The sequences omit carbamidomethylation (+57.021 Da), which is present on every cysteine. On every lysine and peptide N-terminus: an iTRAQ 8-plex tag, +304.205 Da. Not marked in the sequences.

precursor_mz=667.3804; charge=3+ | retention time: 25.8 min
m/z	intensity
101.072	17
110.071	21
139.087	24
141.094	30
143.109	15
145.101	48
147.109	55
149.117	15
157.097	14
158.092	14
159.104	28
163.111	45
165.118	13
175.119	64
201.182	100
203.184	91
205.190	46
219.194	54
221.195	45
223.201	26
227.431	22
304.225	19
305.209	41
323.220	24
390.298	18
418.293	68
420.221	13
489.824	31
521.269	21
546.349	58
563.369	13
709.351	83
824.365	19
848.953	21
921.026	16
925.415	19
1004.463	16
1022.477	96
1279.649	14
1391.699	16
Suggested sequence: LQKPTDSTTASSR
Estimated probability: 99%
PTMs: only the fixed ones
Elemental formula: C70[13C]14H146N24[15N]2O29
Share of listed intensity explained: 41%
Organism: Capra hircus
Measured neutral mass: 1999.119 Da
Residues whose order the peaks leave open: S7-T8, A10-S12
Interpreted peaks: 101.072 (Q immonium); 158.092 (y1-NH3); 175.119 (y1); 305.209 (tag ion); 390.298 (a1); 418.293 (b1); 420.221 (y4); 489.824 (b3^2); 521.269 (y5); 546.349 (b2); 709.351 (y7); 824.365 (y8); 925.415 (y9); 1004.463 (y10-H2O); 1022.477 (y10)

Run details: Sample origin: Capra hircus. Recorded for this sample: strain: Anhui white goat; material: ovary; itraq mix: prepubertal and pubertal ovaries. Peptides were produced with trypsin as the protease. The mass spectrometer was Q Exactive HF.